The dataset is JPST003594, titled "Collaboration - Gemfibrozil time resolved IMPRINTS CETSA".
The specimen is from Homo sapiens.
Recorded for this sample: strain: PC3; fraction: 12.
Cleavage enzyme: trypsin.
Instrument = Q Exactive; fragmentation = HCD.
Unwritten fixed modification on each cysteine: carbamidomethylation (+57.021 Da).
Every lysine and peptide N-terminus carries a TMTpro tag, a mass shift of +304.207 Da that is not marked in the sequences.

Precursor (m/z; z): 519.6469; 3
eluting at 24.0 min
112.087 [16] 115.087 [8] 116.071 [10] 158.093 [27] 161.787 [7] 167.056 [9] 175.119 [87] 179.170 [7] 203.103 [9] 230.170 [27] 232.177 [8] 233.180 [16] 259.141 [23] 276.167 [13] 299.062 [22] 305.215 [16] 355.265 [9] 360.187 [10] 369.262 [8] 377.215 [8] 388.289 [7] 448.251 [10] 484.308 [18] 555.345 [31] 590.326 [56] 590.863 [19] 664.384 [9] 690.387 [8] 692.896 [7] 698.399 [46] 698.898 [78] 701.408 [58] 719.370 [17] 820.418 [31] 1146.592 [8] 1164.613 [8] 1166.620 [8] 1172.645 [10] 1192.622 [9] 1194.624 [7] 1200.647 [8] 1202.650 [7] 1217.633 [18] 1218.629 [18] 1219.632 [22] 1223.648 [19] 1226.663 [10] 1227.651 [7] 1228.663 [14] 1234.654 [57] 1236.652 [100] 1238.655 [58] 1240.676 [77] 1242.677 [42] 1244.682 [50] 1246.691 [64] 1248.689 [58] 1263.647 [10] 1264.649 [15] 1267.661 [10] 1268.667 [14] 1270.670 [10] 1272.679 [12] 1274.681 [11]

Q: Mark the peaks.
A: 112.087 = immonium R-NH3, 158.093 = y(1)-NH3, 175.119 = y(1), 259.141 = y(2)-NH3, 276.167 = y(2), 305.215 = intact tag, 360.187 = y(7)^2, 369.262 = b(1)^2, 377.215 = y(3), 448.251 = y(4), 484.308 = b(3)^2, 555.345 = b(5)^2, 590.326 = y(6), 590.863 = b(6)^2, 719.370 = y(7), 820.418 = y(8)

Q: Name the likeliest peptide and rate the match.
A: KTEAAATTR (99%)

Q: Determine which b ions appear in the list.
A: b1, b3, b5 and b6.

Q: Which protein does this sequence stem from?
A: Microtubule-associated protein 4 (MAP4, P27816), residues 959 to 967.

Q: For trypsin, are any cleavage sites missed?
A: The missed-cleavage count is 1, with no cut after K1.

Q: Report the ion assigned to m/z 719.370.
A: m/z 719.370 = y(7); the last 7 residues (EAAATTR), charge 1+.